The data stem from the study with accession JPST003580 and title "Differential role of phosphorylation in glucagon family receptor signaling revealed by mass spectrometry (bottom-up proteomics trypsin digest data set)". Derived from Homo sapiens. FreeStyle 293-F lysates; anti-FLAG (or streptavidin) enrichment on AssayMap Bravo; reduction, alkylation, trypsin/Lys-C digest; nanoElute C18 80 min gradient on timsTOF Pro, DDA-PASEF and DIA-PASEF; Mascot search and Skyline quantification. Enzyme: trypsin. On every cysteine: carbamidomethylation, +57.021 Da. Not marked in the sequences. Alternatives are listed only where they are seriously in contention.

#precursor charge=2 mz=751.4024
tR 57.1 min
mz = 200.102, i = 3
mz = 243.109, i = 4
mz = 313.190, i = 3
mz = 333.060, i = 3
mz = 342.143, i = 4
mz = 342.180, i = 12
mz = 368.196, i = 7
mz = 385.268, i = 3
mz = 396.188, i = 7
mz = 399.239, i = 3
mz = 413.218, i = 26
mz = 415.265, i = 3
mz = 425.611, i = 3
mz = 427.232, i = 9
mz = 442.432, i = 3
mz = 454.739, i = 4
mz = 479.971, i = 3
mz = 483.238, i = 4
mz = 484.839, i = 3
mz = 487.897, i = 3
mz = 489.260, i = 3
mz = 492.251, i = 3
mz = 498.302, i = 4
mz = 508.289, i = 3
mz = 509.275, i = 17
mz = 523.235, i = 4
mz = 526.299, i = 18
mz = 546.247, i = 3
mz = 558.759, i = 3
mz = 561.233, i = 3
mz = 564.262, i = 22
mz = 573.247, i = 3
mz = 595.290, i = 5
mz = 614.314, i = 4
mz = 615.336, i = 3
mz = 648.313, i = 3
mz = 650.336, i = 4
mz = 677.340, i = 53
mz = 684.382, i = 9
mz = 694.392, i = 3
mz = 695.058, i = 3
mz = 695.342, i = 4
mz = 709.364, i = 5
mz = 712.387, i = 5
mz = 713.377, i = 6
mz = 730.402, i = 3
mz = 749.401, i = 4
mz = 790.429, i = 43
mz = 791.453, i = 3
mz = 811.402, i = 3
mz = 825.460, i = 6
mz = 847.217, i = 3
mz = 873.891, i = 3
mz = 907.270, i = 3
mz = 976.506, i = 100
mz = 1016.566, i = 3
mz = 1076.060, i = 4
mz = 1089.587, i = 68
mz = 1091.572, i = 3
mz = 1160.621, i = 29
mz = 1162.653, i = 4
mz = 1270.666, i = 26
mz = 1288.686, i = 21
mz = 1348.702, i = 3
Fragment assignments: 564.262 y_5, 677.340 y_6 +L, 790.429 y_7 +L, 976.506 y_8 +W, 1089.587 y_9 +I, 1160.621 y_10 +A, 1288.686 y_11 +Q, 342.180 b_3 +VNQ, 413.218 b_4 +A, 526.299 b_5 +I, 712.387 b_6 +W, 825.460 b_7 +L, 546.247 y_5-H2O, 1270.666 y_11-H2O, 396.188 b_4-NH3, 508.289 b_5-H2O, 509.275 b_5-NH3, 695.342 b_6-NH3, 498.302 a_5, 684.382 a_6, 200.102 internal QA, 243.109 internal NQ, 313.190 internal QAI, 427.232 internal NQAI
What it could be:
1. VNQAIWLLCTGAR [very strong]
Elemental formula: C66H108N20O18S; Theoretical neutral mass: 1500.7871 Da; Bond coverage: 7 of 12; Taxon: Homo sapiens; Observed mass: 1500.790 Da